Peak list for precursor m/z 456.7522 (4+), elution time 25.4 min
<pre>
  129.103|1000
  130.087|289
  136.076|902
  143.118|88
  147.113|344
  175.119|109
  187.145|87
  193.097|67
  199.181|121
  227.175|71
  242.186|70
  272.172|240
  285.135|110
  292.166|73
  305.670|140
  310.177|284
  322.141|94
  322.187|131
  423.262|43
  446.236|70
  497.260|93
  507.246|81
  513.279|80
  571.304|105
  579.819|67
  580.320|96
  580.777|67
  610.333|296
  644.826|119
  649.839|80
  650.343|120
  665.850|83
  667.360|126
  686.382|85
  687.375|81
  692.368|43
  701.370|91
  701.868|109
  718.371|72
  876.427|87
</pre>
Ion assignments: 147.113 y1 +K, 310.177 y2 +Y, 423.262 y3 +I, 649.839 y11^2, 718.371 y12^2 +H, 242.186 b2 +LK, 665.850 b11^2, 701.370 b12^2 +A, 129.103 y1-H2O, 130.087 y1-NH3, 292.166 y2-H2O, 610.333 b5-NH3, 305.670 b5-NH3^2, 692.368 b12-H2O^2, 285.135 internal FH, 136.076 imm(Y), 650.343 y11^2 iso1, 701.868 b12^2 iso1
Sequence: LKFHTSRPESFAIYK
Reliability: 99%
Alternatives: n/a
Formula: C86H130N22O22
Precursor mass error: +3.7 ppm
Cleavages seen: 7 of 14
Precursor neutral mass: 1822.980 Da
Residues whose order the peaks leave open: L1-K2, T5-F11

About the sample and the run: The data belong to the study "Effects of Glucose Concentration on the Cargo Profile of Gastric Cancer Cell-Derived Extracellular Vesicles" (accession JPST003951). Organism of origin: Mus musculus. Sample details: strain: GAN-KP gastric cancer cells; material: extracellular vesicles from conditioned medium. The peptides result from digestion with trypsin. The measurements were made on Q Exactive.